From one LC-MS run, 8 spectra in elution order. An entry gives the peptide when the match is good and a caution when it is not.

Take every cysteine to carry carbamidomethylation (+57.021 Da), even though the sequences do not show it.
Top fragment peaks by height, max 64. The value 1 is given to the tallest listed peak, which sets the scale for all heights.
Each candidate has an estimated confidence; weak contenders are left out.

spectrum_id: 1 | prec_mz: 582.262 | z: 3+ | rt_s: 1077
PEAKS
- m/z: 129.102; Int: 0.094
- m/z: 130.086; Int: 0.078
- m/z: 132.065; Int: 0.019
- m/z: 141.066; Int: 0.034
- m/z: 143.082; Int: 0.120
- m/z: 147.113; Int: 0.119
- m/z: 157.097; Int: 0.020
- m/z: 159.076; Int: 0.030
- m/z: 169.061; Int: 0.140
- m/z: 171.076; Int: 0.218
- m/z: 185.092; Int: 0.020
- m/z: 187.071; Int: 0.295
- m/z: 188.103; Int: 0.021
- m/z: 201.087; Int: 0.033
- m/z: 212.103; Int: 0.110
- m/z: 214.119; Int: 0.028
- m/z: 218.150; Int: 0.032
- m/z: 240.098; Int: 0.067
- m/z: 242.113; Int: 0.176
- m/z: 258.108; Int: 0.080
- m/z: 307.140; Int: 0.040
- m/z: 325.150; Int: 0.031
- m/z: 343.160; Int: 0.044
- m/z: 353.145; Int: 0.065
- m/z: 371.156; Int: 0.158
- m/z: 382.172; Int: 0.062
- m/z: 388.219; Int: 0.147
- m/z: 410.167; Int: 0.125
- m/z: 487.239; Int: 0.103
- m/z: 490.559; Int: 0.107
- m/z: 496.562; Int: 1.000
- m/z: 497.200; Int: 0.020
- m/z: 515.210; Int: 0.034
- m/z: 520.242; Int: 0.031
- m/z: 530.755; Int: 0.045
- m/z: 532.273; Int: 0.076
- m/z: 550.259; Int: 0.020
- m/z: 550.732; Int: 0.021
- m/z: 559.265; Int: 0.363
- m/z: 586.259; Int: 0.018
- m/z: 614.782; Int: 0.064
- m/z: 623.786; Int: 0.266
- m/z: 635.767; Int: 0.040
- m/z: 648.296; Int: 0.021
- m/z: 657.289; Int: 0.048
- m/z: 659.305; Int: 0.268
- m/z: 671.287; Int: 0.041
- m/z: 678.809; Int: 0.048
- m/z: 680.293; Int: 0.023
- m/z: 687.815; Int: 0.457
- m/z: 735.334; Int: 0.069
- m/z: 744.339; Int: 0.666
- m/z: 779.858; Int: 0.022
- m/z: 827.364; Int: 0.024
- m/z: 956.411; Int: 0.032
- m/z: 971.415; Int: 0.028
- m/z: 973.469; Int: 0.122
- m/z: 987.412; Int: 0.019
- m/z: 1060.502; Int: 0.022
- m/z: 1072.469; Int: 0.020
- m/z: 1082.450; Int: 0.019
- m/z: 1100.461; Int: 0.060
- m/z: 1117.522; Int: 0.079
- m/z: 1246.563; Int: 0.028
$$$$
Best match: EGAP(+15.99)GAEGSP(+15.99)GRDGSP(+15.99)GAK 75%
Peaks accounted for:
147.113	y1+
218.150	y2+
388.219	y4+
532.273	y6+
973.469	y10+
487.239	y10++
1060.502	y11+
530.755	y11++
1117.522	y12+
559.265	y12++
1246.563	y13+
623.786	y13++
659.305	y14++
687.815	y15++
744.339	y16++
496.562	y16+++
779.858	y17++
520.242	y17+++
187.071	b2+
258.108	b3+
371.156	b4+
635.767	b14++
129.102	y1-H2O+
130.086	y1-NH3+
550.259	y12-H2O++
614.782	y13-H2O++
678.809	y15-H2O++
735.334	y16-H2O++
169.061	b2-H2O+
240.098	b3-H2O+
353.145	b4-H2O+
410.167	b5-H2O+
159.076	a2+
343.160	a4+
143.082	int(P(+15.99)G-CO)
157.097	int(AP(+15.99)-CO)
171.076	int(P(+15.99)G)
185.092	int(AP(+15.99))
201.087	int(AE)
242.113	int(GAP(+15.99))
515.210	int(P(+15.99)GAEGS)
586.259	int(P(+15.99)GRDGS)

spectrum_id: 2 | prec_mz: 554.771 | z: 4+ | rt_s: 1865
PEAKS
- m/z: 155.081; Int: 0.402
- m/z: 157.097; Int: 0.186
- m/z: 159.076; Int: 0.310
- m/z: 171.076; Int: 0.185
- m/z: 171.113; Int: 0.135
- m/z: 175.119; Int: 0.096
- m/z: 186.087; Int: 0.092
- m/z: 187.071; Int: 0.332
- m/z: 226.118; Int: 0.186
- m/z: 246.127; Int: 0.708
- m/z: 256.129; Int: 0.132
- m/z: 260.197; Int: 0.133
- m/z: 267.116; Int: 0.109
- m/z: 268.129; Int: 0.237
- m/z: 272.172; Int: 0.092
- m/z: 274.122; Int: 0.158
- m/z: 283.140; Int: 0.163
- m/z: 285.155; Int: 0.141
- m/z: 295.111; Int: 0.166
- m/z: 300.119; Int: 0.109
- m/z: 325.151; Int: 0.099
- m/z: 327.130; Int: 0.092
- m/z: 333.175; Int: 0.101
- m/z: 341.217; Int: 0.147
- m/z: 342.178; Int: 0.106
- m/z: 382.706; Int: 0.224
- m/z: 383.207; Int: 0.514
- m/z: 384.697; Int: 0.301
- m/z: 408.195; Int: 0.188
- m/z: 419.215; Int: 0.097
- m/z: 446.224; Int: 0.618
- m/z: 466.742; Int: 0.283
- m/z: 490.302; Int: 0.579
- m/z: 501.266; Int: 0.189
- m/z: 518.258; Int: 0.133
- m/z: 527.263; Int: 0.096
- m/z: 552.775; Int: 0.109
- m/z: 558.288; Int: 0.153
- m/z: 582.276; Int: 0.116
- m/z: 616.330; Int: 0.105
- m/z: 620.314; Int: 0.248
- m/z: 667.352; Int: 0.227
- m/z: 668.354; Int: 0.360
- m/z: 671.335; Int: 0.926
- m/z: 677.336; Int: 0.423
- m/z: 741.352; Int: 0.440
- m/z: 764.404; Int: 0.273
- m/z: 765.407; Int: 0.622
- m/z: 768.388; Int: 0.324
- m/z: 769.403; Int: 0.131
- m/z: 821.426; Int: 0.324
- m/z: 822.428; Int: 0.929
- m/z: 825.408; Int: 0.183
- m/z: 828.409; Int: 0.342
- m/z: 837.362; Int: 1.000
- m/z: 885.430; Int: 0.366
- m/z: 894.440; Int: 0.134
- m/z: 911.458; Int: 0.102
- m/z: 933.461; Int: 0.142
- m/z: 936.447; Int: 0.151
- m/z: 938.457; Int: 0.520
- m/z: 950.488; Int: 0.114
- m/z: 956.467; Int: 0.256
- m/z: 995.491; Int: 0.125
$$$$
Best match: GETGPAGRP(+15.99)GEVGPP(+15.99)GPP(+15.99)GPAGEK 30%
Peaks accounted for:
333.175	y3+
501.266	y5+
558.288	y6+
671.335	y7+
768.388	y8+
384.697	y8++
825.408	y9+
938.457	y10+
518.258	y11++
677.336	y22+++
187.071	b2+
956.467	y21-NH3++
327.130	b4-H2O+
582.276	b13-H2O++
159.076	a2+
226.118	int(GPA)
256.129	int(TGP)
268.129	int(GPP(+15.99))
283.140	int(GPAG)
300.119	int(P(+15.99)GE)
325.151	int(GPP(+15.99)G)

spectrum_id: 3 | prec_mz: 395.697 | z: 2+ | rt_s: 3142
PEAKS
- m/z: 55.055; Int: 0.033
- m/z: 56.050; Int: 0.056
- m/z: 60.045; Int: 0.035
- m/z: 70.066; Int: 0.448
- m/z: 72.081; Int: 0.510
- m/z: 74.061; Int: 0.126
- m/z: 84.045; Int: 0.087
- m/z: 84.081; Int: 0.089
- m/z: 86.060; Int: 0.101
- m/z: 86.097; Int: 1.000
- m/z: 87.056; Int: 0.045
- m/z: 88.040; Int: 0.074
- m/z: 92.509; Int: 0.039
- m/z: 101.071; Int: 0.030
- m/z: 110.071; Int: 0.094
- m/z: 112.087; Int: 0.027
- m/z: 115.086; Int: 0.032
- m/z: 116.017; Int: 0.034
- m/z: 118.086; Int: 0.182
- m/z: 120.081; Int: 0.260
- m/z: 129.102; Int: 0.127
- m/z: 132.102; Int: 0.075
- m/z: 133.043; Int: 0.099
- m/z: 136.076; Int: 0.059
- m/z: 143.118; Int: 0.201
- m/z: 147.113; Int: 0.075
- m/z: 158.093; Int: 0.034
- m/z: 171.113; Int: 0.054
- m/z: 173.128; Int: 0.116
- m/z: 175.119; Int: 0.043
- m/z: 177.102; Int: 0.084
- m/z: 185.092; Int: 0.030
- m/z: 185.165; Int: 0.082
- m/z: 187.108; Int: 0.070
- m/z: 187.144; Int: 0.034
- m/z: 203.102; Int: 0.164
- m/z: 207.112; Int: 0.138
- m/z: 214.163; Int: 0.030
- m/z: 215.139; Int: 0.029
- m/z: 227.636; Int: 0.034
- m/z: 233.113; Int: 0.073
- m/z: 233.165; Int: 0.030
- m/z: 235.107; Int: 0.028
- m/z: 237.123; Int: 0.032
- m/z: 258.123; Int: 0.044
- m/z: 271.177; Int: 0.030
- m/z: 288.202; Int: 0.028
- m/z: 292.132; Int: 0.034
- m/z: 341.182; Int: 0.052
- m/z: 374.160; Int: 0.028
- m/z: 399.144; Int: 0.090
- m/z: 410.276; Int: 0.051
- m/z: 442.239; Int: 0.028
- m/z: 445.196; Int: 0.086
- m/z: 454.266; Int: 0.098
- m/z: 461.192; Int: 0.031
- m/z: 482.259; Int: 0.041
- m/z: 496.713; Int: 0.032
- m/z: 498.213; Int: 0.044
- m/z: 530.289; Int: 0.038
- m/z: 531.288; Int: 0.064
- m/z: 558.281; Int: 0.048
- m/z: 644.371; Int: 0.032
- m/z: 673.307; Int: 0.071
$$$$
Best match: RCGALDV 40%
Peaks accounted for:
118.086	y1+
233.113	y2+
374.160	b3+
445.196	b4+
558.281	b5+
673.307	b6+
530.289	a5+
72.081	imm(V)
86.097	imm(L/I)
88.040	imm(D)
112.087	imm(R-NH3)
133.043	imm(C(cam))

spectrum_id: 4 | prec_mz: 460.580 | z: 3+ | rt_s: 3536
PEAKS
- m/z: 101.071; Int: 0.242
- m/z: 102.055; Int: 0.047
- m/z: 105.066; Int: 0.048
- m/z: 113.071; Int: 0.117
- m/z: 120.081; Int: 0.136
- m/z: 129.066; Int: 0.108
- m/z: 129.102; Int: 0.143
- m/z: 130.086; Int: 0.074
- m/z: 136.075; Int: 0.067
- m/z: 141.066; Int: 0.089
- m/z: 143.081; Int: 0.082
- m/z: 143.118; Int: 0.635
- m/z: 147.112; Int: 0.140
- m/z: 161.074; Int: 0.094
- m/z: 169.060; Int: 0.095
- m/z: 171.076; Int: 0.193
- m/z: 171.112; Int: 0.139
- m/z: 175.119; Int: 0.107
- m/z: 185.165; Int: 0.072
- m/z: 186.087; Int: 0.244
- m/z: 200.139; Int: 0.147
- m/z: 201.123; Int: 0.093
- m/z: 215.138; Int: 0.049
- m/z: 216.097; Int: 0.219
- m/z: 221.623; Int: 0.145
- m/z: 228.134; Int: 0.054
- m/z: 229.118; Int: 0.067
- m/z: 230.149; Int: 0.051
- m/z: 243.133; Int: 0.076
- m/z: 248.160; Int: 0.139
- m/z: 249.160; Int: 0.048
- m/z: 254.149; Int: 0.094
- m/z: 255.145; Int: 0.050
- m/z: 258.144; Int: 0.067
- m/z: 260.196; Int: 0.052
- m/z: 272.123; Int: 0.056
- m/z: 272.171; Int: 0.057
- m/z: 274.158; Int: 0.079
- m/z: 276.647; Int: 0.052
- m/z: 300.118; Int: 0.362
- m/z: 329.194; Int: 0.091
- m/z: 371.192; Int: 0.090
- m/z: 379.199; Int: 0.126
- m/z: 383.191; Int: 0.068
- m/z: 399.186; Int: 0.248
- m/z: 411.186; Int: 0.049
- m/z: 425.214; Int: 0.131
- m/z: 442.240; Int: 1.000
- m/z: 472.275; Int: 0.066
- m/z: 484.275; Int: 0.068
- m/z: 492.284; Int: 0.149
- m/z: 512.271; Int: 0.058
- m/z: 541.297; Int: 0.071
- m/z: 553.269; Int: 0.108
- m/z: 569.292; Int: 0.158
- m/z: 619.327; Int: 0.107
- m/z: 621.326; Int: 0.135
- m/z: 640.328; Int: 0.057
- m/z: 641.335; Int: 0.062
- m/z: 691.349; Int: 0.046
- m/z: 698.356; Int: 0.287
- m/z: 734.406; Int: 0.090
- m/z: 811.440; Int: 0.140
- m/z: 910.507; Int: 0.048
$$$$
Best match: GLP(+15.99)GEVLGAQP(+15.99)GPR 70%
Peaks accounted for:
175.119	y1+
272.171	y2+
329.194	y3+
442.240	y4+
221.623	y4++
641.335	y6+
698.356	y7+
811.440	y8+
910.507	y9+
171.112	b2+
569.292	b6+
255.145	y2-NH3+
425.214	y4-NH3+
553.269	y5-NH3+
143.118	a2+
541.297	a6+
300.118	int(P(+15.99)GE)
399.186	int(P(+15.99)GEV)
512.271	int(P(+15.99)GEVL)
101.071	imm(Q)
102.055	imm(E)

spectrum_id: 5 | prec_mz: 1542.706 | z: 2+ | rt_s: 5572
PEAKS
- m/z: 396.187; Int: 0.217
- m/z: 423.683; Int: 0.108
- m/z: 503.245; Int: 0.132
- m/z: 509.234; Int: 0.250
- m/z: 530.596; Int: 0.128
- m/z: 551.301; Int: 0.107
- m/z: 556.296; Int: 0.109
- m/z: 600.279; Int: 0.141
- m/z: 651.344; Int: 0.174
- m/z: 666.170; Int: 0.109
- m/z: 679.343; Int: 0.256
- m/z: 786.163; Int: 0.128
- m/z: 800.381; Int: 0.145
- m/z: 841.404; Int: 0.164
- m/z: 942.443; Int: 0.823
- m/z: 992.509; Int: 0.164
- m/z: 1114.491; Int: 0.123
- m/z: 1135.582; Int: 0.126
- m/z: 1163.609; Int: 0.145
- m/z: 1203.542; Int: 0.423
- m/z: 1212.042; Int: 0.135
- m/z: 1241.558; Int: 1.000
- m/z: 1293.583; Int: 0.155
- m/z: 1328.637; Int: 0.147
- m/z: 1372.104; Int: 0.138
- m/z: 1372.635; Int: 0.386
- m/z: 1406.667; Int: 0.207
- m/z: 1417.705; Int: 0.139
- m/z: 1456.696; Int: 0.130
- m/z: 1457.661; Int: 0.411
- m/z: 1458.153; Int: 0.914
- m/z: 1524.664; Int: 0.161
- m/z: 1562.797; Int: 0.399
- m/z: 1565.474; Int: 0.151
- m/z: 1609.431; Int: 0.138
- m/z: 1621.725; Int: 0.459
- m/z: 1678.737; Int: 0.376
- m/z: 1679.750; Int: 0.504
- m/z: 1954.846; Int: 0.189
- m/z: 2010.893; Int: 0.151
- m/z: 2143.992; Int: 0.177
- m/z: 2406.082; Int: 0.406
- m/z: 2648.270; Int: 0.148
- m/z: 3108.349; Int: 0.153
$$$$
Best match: GLP(+15.99)GPP(+15.99)GAP(+15.99)GPQGFQGPPGEP(+15.99)GEPGASGPM(+15.99)GPR 20% or GLP(+15.99)GP(+15.99)PGAP(+15.99)GPQGFQGPPGEP(+15.99)GEP(+15.99)GASGPMGPR 15%
These differ only in where the modification sits.
Peaks accounted for (best match):
942.443	y10+
1241.558	y13+
1524.664	y16+
1621.725	y17+
1678.737	y18+
2010.893	y21+
2406.082	y25+
1203.542	y25++
1372.635	y29++
1457.661	y31++
679.343	b8+
1406.667	b15+
651.344	a8+
396.187	int(P(+15.99)GPQ)
509.234	int(P(+15.99)GPP(+15.99)GA)
600.279	int(P(+15.99)GPQGF)
1458.153	y31++ iso1
1679.750	y18+ iso1

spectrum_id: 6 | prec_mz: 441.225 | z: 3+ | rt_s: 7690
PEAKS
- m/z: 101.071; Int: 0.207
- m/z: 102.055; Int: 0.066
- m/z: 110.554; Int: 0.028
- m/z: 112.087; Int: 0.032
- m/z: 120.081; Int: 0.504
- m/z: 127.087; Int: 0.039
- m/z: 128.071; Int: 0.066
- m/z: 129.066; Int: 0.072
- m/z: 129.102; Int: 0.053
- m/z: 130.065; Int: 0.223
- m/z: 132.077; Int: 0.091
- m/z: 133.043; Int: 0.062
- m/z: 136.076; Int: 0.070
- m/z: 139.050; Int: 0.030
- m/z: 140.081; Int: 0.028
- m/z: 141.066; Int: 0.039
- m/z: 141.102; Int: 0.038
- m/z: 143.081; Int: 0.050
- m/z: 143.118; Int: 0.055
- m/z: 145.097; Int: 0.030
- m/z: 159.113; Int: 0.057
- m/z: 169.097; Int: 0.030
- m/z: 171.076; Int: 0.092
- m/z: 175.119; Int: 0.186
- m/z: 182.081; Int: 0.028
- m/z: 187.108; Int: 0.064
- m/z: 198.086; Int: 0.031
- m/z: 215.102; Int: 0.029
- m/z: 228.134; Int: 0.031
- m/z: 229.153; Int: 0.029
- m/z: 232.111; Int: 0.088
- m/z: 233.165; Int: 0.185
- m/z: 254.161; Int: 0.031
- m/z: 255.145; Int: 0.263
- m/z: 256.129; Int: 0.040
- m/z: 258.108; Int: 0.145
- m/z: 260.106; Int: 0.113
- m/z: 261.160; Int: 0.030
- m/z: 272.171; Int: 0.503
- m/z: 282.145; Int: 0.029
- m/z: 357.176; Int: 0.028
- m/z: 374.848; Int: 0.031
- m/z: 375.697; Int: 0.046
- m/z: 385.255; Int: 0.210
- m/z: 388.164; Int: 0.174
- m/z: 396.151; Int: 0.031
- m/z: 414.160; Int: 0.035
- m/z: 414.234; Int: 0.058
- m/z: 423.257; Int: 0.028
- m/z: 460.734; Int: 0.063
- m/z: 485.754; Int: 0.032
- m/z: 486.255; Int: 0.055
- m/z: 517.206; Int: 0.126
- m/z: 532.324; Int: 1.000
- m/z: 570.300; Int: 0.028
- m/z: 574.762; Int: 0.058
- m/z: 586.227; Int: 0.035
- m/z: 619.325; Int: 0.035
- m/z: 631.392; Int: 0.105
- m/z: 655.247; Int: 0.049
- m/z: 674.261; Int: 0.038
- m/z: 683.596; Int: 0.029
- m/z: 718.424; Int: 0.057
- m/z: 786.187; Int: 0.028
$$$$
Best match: CVQESSVFIPR 99%
PTMs: only the fixed ones; Chemical formula: C57H92N16O18S; Backbone bonds with an ion: 9 of 10; Taxon: Homo sapiens
Peaks accounted for:
175.119	y1+
272.171	y2+
385.255	y3+
532.324	y4+
631.392	y5+
718.424	y6+
260.106	b2+
388.164	b3+
517.206	b4+
254.161	y2-H2O+
255.145	y2-NH3+
586.227	b5-H2O+
133.043	a1+
232.111	a2+
159.113	int(SV-CO)
169.097	int(SV-H2O)
187.108	int(SV)
228.134	int(VQ)
233.165	int(FI-CO)
258.108	int(QE)
261.160	int(FI)
357.176	int(VQE)
101.071	imm(Q)
102.055	imm(E)
112.087	imm(R-NH3)
120.081	imm(F)

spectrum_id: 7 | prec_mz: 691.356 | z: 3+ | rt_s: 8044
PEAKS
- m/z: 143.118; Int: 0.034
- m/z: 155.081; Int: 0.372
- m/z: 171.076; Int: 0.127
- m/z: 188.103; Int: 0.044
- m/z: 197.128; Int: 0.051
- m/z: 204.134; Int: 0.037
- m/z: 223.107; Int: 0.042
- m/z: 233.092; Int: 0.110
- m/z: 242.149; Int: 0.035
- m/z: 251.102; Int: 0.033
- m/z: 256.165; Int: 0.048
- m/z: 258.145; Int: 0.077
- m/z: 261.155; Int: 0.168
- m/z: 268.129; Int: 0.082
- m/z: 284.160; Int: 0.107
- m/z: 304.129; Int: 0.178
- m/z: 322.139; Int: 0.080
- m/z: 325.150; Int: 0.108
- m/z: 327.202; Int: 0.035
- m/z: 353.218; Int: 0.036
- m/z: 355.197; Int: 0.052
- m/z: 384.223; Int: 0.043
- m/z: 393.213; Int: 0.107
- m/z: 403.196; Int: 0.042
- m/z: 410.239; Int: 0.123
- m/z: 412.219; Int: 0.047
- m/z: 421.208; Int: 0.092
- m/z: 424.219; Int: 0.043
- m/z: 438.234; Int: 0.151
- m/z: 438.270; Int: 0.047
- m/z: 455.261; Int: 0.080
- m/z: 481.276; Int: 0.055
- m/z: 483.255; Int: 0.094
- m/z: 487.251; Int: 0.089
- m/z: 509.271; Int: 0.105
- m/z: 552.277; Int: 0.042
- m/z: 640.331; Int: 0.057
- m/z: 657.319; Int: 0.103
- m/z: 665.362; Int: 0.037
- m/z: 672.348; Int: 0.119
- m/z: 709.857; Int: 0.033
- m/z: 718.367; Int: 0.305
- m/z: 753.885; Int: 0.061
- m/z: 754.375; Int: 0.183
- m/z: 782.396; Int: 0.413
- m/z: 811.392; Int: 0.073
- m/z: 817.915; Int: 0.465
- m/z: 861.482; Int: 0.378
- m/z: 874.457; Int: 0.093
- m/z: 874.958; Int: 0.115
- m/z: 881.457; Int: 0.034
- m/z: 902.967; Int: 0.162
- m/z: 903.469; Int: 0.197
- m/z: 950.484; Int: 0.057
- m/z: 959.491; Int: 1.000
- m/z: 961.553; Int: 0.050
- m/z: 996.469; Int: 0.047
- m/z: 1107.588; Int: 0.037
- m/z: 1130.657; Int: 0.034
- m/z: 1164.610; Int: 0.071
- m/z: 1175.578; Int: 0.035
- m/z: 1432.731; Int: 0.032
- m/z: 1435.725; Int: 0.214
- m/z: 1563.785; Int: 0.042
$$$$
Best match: GPP(+15.99)GLAGAP(+15.99)GLRGGAGPP(+15.99)GPEGGK 75%
Peaks accounted for:
204.134	y2+
261.155	y3+
487.251	y5+
657.319	y7+
754.375	y8+
811.392	y9+
996.469	y12+
1435.725	y16+
718.367	y16++
753.885	y17++
1563.785	y18+
782.396	y18++
817.915	y19++
874.457	y20++
902.967	y21++
959.491	y22++
672.348	y23+++
155.081	b2+
268.129	b3+
325.150	b4+
438.234	b5+
509.271	b6+
709.857	y16-NH3++
950.484	y22-H2O++
410.239	a5+
481.276	a6+
171.076	int(P(+15.99)G)
242.149	int(GLA)
284.160	int(P(+15.99)GL)
355.197	int(P(+15.99)GLA)
412.219	int(P(+15.99)GLAG)
483.255	int(P(+15.99)GLAGA)
874.958	y20++ iso1
903.469	y21++ iso1

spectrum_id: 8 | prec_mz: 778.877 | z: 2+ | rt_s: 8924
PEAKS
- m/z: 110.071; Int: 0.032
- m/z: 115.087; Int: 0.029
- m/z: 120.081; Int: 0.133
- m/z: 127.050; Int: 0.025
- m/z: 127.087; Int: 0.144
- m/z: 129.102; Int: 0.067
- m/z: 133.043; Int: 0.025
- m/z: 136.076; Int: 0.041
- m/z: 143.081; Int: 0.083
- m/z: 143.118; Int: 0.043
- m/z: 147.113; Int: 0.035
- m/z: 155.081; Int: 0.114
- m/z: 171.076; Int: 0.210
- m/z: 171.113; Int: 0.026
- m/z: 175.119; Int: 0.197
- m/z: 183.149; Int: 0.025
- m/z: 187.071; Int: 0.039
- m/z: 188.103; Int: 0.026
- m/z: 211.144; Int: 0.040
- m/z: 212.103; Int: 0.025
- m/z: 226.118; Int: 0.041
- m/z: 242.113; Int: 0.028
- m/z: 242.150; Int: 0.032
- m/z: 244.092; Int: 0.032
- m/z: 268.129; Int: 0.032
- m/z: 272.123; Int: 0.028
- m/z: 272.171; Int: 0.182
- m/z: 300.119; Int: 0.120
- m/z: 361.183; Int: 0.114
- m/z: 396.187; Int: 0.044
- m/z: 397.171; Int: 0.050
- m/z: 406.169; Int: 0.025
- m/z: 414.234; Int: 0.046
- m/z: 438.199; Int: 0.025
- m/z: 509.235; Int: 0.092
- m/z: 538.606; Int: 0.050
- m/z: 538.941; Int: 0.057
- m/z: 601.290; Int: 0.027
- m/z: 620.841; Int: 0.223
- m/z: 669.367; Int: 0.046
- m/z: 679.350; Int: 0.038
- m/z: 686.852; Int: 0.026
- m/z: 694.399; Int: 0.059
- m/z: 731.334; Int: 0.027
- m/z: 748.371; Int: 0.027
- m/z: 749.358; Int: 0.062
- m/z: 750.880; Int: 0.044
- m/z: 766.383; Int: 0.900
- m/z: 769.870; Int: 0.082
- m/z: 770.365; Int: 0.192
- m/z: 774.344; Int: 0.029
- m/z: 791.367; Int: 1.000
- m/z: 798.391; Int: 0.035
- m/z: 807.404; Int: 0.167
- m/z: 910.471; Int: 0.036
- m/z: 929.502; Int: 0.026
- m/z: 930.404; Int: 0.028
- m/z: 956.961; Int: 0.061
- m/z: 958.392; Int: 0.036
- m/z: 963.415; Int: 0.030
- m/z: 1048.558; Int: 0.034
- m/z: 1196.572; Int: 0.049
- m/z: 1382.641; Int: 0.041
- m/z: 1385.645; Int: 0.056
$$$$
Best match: GPP(+15.99)GLRGDPGFEGER 40%
Peaks accounted for:
175.119	y1+
361.183	y3+
791.367	y7+
396.187	y7++
963.415	y9+
155.081	b2+
268.129	b3+
766.383	b8+
1196.572	b12+
1382.641	b14+
774.344	y7-NH3+
1385.645	y13-NH3+
748.371	b8-H2O+
749.358	b8-NH3+
127.087	a2+
769.870	p-H2O++
770.365	p-NH3++
143.081	int(P(+15.99)G-CO)
143.118	int(GL-CO)
171.076	int(P(+15.99)G)
171.113	int(GL)
187.071	int(EG)
120.081	imm(F)

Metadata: organism=Homo sapiens. Sample details: material: normal distant gastric mucosa ECM (decellularized); clinical group: gastric adenocarcinoma patient. Protease used: trypsin. The instrument in this experiment was Q Exactive; ions were fragmented by HCD.